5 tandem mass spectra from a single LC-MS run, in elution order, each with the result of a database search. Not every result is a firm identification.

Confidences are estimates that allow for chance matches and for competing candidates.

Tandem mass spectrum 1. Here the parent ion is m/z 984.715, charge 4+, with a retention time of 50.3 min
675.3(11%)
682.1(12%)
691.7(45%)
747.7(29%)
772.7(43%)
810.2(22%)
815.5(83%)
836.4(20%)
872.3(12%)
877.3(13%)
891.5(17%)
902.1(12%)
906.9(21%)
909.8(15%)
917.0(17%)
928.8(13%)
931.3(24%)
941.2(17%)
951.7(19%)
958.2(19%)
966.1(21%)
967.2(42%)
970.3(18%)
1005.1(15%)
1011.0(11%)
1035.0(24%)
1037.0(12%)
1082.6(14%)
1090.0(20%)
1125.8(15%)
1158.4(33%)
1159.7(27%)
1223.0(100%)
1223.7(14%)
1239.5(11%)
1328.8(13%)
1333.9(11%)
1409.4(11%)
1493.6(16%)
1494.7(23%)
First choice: [+229.1629]-K[+229.1629]AAEAHVDAHYYEQNEQPTGTC[+57.0215]AAC[+57.0215]ITGDNR
Confidence: 0.60
Could also be: other (0.40)
Fragment annotation: y6+ = 675.3 | y14+ = 1493.6 | y23++ = 1328.8 | b16++ = 1158.4 | b16+++ = 772.7 | b17+++ = 815.5 | b23+++ = 1011.0 | b26+++ = 1125.8

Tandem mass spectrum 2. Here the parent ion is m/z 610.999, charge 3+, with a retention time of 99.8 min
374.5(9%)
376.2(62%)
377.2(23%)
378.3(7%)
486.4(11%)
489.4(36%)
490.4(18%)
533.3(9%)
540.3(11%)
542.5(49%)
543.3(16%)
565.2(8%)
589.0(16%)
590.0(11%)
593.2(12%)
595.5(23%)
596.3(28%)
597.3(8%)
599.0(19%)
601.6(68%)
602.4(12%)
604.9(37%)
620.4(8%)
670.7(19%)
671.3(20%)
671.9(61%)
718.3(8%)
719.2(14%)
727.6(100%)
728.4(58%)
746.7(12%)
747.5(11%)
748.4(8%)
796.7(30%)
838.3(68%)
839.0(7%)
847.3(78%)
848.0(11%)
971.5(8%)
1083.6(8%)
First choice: [+229.1629]-GEANFFTSQMIK[+229.1629]
Confidence: 0.99
Fragment annotation: y1+ = 376.2 | y2+ = 489.4 | y3+ = 620.4 | b4+ = 601.6 | b10++ = 671.9 | b8-H2O++ or y7-H2O++ = 533.3 | y7++ or b8++ = 542.5 | b8+ or y7+ = 1083.6 | b4+ isotope = 602.4

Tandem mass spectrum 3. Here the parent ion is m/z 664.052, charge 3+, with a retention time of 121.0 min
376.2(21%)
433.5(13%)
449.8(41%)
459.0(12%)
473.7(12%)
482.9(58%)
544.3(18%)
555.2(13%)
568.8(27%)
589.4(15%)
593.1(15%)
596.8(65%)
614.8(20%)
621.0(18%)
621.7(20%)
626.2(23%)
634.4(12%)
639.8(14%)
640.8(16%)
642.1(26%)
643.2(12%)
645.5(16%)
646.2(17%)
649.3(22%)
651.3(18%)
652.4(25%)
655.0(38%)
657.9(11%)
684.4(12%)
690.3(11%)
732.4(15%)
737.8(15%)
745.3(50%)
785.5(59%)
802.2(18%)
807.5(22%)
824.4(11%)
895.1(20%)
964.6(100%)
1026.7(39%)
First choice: [+229.1629]-VLLTELQPDTTYIVR
Confidence: 0.90
Fragment annotation: y5+ = 651.3 | y8+ = 964.6 | y8++ = 482.9 | b5+ = 785.5 | b6++ = 449.8 | b7+ = 1026.7 | y5-NH3+ = 634.4

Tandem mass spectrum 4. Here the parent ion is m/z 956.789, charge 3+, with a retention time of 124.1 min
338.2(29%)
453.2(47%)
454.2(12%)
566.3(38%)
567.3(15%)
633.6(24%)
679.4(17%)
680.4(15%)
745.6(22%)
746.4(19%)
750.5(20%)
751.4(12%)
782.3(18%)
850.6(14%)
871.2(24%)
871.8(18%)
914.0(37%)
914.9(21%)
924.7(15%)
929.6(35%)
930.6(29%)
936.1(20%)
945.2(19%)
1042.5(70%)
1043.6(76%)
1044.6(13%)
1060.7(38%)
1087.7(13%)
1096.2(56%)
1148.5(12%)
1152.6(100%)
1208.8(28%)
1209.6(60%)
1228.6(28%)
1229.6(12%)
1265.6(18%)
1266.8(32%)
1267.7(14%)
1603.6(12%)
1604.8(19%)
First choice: [+229.1629]-NYQFFIGENM[+15.9949]NPDGM[+15.9949]VALLDYR
Confidence: 0.90
Fragment annotation: y2+ = 338.2 | y3+ = 453.2 | y4+ = 566.3 | y5+ = 679.4 | y6+ = 750.5 | y11+ = 1265.6 | y11++ = 633.6 | y16++ = 914.0 | b4+ = 782.3 | b5+ = 929.6 | b6+ = 1042.5 | b8+ = 1228.6 | b11+ = 1603.6 | b19++ = 1208.8 | y3+ isotope = 454.2 | y4+ isotope = 567.3 | y6+ isotope = 751.4 | b8+ isotope = 1229.6

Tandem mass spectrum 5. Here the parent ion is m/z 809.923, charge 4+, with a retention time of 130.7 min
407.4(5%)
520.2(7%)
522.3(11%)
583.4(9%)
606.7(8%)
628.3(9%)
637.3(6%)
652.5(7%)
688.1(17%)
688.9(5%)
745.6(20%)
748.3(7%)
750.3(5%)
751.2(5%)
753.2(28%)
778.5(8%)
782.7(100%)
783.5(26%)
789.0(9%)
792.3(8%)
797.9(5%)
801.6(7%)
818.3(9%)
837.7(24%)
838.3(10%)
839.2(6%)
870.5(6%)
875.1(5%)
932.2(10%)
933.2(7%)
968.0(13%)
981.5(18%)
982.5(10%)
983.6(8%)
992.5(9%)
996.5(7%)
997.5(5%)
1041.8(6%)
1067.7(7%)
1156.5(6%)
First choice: [+229.1629]-FLVEDYC[+57.0215]FADLAPQK[+229.1629]PAPPLDTDR
Confidence: 0.90
Fragment annotation: y7++ = 407.4 | y9+ = 981.5 | y12++ = 782.7 | y12+++ = 522.3 | y13++ = 818.3 | y14+++ = 583.4 | y15++ = 932.2 | y16++ = 968.0 | b6+ = 996.5 | b7+ = 1156.5 | b9++ = 688.1 | b10++ = 745.6 | b12++ = 837.7 | y9+ isotope = 982.5 | b6+ isotope = 997.5

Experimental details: Source organism: Homo sapiens. Sample conditions: fraction: 17. Digestion was done with trypsin. Precursors were fragmented using CID; instrument: Orbitrap Fusion Lumos. The fragment scans are low resolution (about ±0.5 m/z).